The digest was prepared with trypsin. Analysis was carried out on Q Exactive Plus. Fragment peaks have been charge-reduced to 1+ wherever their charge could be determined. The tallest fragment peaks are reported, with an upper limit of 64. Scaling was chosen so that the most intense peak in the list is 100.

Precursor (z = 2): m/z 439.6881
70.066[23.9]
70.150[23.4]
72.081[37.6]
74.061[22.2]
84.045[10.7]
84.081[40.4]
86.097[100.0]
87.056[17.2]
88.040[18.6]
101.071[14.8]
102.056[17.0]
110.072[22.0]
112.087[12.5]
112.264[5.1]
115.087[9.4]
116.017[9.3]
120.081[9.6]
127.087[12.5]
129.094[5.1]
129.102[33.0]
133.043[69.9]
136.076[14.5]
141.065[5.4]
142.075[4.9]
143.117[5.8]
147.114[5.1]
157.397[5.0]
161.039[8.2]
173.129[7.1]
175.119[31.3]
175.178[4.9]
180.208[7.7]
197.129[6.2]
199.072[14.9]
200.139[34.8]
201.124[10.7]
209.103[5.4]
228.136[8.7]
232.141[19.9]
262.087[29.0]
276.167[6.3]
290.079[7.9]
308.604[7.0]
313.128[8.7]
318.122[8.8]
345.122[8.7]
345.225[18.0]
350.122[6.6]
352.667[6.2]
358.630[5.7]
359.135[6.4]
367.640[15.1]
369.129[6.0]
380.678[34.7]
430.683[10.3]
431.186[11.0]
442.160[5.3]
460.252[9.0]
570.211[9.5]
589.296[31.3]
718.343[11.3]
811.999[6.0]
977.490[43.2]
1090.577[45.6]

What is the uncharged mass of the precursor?
With 1.00728 as the proton mass, (m/z − 1.00728) × 2 = 877.362 Da.

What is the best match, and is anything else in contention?
C(cam)EEDLGR
How sure: 99%

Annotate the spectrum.
175.119: y1
232.141: y2
345.225: y3
460.252: y4
589.296: y5
718.343: y6
290.079: b2
133.043: a1
262.087: a2
430.683: prec-H2O^2
84.045: immonium E-H2O
86.097: immonium L/I
88.040: immonium D
102.056: immonium E
112.087: immonium R-NH3
431.186: prec-H2O^2 iso1

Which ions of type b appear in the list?
b2.